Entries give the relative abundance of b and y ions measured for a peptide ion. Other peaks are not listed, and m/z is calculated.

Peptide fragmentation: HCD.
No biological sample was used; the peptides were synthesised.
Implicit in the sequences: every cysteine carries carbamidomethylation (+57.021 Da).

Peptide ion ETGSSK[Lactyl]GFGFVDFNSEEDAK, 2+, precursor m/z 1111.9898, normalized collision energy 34
147.1128[44] [y1];218.1499[100] [y2];231.0975[13] [b2];288.1190[8] [b3];333.1768[55] [y3];375.1510[6] [b4];462.2195[53] [y4];591.2620[34] [y5];662.2991[9] [b6];678.2941[64] [y6];
679.2990[52] [y12²⁺];719.3206[9] [b7];792.3370[51] [y7];923.4105[9] [b9];939.4054[54] [y8];1054.4324[63] [y9];1153.5007[30] [y10];1284.5742[3] [b12];1300.5692[13] [y11];1357.5907[33] [y12];
1504.6591[4] [y13];1545.6857[14] [b14];1561.6805[17] [y14]

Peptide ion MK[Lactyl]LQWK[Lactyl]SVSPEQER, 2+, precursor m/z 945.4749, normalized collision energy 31
175.1190[88] [y1];304.1616[27] [y2];332.1638[85] [b2];432.2201[20] [y3];445.2479[77] [b3];561.2627[10] [y4];573.3048[13] [b8²⁺];573.3065[13] [b4];616.8208[5] [b9²⁺];658.3155[49] [y5];
723.3546[4] [y11²⁺];729.8685[6] [b11²⁺];745.3475[73] [y6];759.3858[24] [b5];844.4159[35] [y7];931.4479[100] [y8];959.5019[6] [b6];1131.5641[60] [y9];1145.6023[2] [b8];1317.6433[56] [y10];
1329.6871[3] [b10];1445.7019[8] [y11]

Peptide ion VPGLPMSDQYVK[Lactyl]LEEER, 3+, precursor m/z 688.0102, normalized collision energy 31
175.1190[81] [y1];197.1284[24] [b2];254.1499[8] [b3];304.1616[27] [y2];367.2340[17] [b4];433.2041[16] [y3];438.2271[16] [y6²⁺];487.7613[3] [y7²⁺];562.2467[48] [y4];569.2930[4] [y8²⁺];
595.3272[2] [b6];675.3308[74] [y5];682.3593[18] [b7];734.3517[14] [y11²⁺];815.4133[14] [b14²⁺];875.4469[100] [y6];925.4448[42] [b9];974.5153[33] [y7];1088.5081[41] [b10];1137.5786[9] [y8];
1187.5765[6] [b11]

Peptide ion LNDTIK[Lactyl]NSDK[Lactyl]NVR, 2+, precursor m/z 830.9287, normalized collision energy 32
175.1190[37] [y1];228.1343[47] [b2];274.1874[19] [y2];343.1612[39] [b3];379.2082[1] [b6²⁺];388.2303[24] [y3];436.2296[3] [b7²⁺];444.2089[70] [b4];552.7858[14] [y8²⁺];557.2930[7] [b5];
588.3464[37] [y4];609.3279[6] [y9²⁺];637.3171[1] [b10²⁺];703.3734[32] [y5];743.8728[6] [b12²⁺];757.4091[2] [b6];790.4053[56] [y6];904.4483[100] [y7];958.4840[2] [b8];1104.5643[40] [y8];
1217.6484[1] [y9]

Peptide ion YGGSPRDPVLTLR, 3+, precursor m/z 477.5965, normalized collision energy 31
175.1190[100] [y1];221.0921[7] [b2];278.1135[2] [b3];288.2030[2] [y2];349.7316[2] [y6²⁺];367.1668[1] [b7²⁺];389.2507[2] [y3];407.2451[3] [y7²⁺];415.6932[1] [b8²⁺];485.2956[1] [y8²⁺];
502.3347[5] [y4];533.8220[5] [y9²⁺];577.3380[2] [y10²⁺];601.4032[1] [y5];605.8488[10] [y11²⁺];634.3595[80] [y12²⁺];698.4559[4] [y6];733.3264[1] [b7];813.4828[1] [y7];830.3792[1] [b8]

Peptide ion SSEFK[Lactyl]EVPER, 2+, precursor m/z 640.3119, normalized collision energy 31
175.0713[16] [b2];175.1190[45] [y1];304.1139[24] [b3];304.1616[3] [y2];401.2143[100] [y3];415.2243[11] [y6²⁺];440.2083[1] [b7²⁺];451.1823[6] [b4];488.7585[5] [y7²⁺];500.2827[37] [y4];
553.2560[1] [b9²⁺];629.3253[84] [y5];651.2985[6] [b5];780.3410[2] [b6];829.4414[62] [y6];879.4094[1] [b7];976.5098[45] [y7];1105.5524[6] [y8]